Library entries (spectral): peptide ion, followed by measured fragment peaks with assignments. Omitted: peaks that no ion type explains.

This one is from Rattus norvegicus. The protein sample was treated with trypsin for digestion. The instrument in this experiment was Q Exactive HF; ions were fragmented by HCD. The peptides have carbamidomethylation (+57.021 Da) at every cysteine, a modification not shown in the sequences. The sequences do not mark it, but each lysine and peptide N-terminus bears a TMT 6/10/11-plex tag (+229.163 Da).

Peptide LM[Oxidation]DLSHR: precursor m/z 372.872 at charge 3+
-----
110.072	0.41 <H immonium>
112.087	0.28 <R-17 immonium>
156.593	0.06 <y2^2>
158.092	0.21 <y1-17>
175.119	1.00 <y1>
200.108	0.09 <y3^2>
230.171	0.60 <tag ion>
312.178	0.21 <y2>
315.260	0.18 <a1>
343.255	0.67 <b1>
382.185	0.06 <y3-17>
399.210	0.78 <y3>
426.292	0.07 <b2-64>
490.291	0.11 <b2>
512.294	0.08 <y4>
541.318	0.56 <b3-64>
605.317	0.37 <b3>
627.321	0.05 <y5>
-----
Confidence: high

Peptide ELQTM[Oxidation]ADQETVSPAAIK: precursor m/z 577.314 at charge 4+
-----
101.072	0.10 <Q immonium>
102.055	0.20 <E immonium>
230.171	0.41 <tag ion>
240.134	0.09 <int(PAA)>
256.130	0.08 <int(SPA)>
364.748	0.19 <y5^2>
376.276	1.00 <y1>
472.299	0.07 <b2>
489.363	0.46 <y2>
560.400	0.35 <y3>
600.359	0.19 <b3>
631.436	0.18 <y4>
683.401	0.09 <b4-18>
701.407	0.17 <b4>
728.492	0.21 <y5>
815.512	0.07 <y6>
848.446	0.11 <b5>
919.483	0.09 <b6>
1034.504	0.09 <b7>
-----
Confidence: high

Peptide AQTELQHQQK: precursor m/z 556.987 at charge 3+
-----
101.072	0.09 <Q immonium>
102.056	0.07 <E immonium>
110.072	1.00 <H immonium>
230.171	0.13 <tag ion>
266.126	0.05 <int(QH)>
376.276	0.16 <y1>
385.230	0.19 <y4^2>
487.308	0.05 <y2-17>
504.334	0.29 <y2>
519.285	0.06 <b7^2>
522.244	0.04 <int(QHQQ)>
530.310	0.05 <b3>
550.978	0.03 <precursor-18^3>
551.310	0.15 <precursor-17^3>
574.304	0.50 <b8-18^2>
583.314	0.08 <b8^2>
614.381	0.04 <y3-18>
615.368	0.10 <y3-17>
632.395	0.28 <y3>
659.360	0.28 <b4>
769.455	0.13 <y4>
772.442	0.21 <b5>
872.503	0.04 <a6>
900.501	0.31 <b6>
-----
Confidence: high

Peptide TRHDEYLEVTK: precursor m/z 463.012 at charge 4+
-----
102.056	0.25 <E immonium>
110.072	0.32 <H immonium>
112.087	0.07 <R-17 immonium>
136.076	0.38 <Y immonium>
201.123	0.05 <int(VT)>
230.171	0.39 <tag ion>
239.167	0.08 <y2^2>
370.205	0.25 <b4^2>
376.276	1.00 <y1>
434.728	0.37 <b5^2>
477.324	0.91 <y2>
516.259	0.71 <b6^2>
558.382	0.05 <y3-18>
572.801	0.37 <b7^2>
576.395	0.18 <y3>
637.324	0.66 <b8^2>
1031.513	0.06 <b6>
-----
Confidence: high

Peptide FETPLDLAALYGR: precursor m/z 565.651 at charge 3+
-----
102.056	0.05 <E immonium>
120.081	0.26 <F immonium>
136.076	1.00 <Y immonium>
175.120	0.17 <y1>
230.171	0.23 <tag ion>
232.142	0.09 <y2>
256.168	0.04 <int(LAA)>
326.172	0.37 <int(PLD)>
378.180	0.08 <y3-17>
395.202	0.24 <y3>
506.286	0.11 <b2>
508.288	0.25 <y4>
579.326	0.53 <y5>
589.322	0.14 <b3-18>
607.331	0.71 <b3>
650.364	0.42 <y6>
763.455	0.10 <y7>
878.472	0.16 <y8>
932.494	0.61 <b6>
-----
Confidence: high